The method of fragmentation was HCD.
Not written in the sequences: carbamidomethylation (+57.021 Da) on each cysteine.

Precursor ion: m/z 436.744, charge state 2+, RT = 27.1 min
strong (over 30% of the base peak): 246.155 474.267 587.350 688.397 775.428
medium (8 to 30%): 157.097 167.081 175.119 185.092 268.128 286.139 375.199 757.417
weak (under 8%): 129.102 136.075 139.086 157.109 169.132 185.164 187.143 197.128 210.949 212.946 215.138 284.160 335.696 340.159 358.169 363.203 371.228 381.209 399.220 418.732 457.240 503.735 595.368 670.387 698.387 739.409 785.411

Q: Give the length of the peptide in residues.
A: 8 residues long.

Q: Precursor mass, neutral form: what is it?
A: With 1.00728 as the proton mass, (m/z − 1.00728) × 2 = 871.473 Da.

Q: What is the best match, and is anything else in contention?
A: PSTLVEAR (confident)

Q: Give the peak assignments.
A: 775.428 = y7 | 688.397 = y6 | 474.267 = y4 | 587.350 = y5 | 246.155 = y2 | 157.097 = a2 | 185.092 = b2 | 268.128 = b3-H2O | 375.199 = y3 | 175.119 = y1 | 286.139 = b3 | 167.081 = b2-H2O | 757.417 = y7-H2O | 335.696 = y6-H2O++ | 197.128 = internal TL-H2O | 670.387 = y6-H2O | 399.220 = b4 | 381.209 = b4-H2O | 371.228 = a4 | 157.109 = y1-H2O | 358.169 = y3-NH3 | 215.138 = internal TL | 187.143 = internal TL-CO | 457.240 = y4-NH3